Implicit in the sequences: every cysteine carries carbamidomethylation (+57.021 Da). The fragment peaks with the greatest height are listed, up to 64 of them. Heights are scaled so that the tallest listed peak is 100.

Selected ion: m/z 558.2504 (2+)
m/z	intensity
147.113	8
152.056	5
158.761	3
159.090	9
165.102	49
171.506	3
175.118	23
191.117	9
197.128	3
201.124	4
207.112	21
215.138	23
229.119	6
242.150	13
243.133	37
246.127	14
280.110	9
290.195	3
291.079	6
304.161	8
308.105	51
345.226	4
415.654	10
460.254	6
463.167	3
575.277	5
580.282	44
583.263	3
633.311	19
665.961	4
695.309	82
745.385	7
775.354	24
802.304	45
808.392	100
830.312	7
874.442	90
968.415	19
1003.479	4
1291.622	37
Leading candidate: FCIDYQNR
Estimated confidence: 0.99
Modifications: only the fixed ones
Calculated mass: 1114.4866 Da
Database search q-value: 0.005
Protein: C3H1-type domain-containing protein (CELE_Y53G8AR.9, Q9N3F7)
Position in protein: 91-98
Species: Caenorhabditis elegans
Measured neutral mass: 1114.486 Da
Assignments: y1 = 175.118; int ID-CO = 201.124; int ID = 229.119; a2 = 280.110; b2 = 308.105; y4 = 580.282; y5 = 695.309; y6 = 808.392; y7 = 968.415

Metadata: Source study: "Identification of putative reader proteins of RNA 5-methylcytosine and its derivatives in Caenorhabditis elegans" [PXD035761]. The sample was taken from Caenorhabditis elegans. Experimental condition: material: whole worm lysate, RNA bait pulldown; time: gravid adult; medium: NGM plates with E. coli HB101. The protease here was trypsin. The instrument was Q Exactive. Fragments with a clear isotope pattern were recalculated as singly charged ions.